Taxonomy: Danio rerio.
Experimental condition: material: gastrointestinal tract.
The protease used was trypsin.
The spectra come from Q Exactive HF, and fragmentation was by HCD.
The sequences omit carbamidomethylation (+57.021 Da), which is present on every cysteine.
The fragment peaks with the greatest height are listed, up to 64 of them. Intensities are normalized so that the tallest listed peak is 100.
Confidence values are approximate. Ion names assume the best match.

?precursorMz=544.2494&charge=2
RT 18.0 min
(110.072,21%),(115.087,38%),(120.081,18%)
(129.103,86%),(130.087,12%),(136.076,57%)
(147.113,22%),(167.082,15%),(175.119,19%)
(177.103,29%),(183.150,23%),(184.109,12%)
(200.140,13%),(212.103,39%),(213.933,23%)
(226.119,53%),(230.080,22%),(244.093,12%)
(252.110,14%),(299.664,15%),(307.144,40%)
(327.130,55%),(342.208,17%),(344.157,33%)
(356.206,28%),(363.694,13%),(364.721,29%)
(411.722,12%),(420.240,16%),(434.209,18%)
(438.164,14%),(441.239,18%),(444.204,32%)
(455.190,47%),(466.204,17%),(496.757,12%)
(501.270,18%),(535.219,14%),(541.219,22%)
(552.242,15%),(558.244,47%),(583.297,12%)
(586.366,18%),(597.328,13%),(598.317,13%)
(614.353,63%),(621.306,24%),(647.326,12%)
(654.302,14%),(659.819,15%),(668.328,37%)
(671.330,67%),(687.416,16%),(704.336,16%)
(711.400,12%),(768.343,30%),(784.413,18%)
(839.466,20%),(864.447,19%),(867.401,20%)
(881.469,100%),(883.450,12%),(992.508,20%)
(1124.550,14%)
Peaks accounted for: 129.103 = a2, 136.076 = imm. Y, 175.119 = y1, 434.209 = y7-CH4SO²⁺, 466.204 = y7²⁺, 621.306 = y5, 704.336 = y6-CH4SO, 768.343 = y6, 867.401 = y7-CH4SO
Peptide candidates:
#1 GVYM[Oxidation]EM[Oxidation]LGR (0.90)
PTMs: oxidation on M4 and oxidation on M6
Formula: C45H74N12O15S2
Matched intensity: 17%
Backbone bonds with an ion: 4 of 8
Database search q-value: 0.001
Neutral mass: 1086.484 Da
Looks chimeric with: KKEDLPQPNDQPIINHCK [z=4] - 147.113 = y1, 307.144 = y2, 444.204 = y3, 501.270 = b4, 558.244 = y4, 614.353 = b5, 671.330 = y5, 711.400 = b6, 784.413 = y6, 839.466 = b7, 881.469 = y7, 1124.550 = y9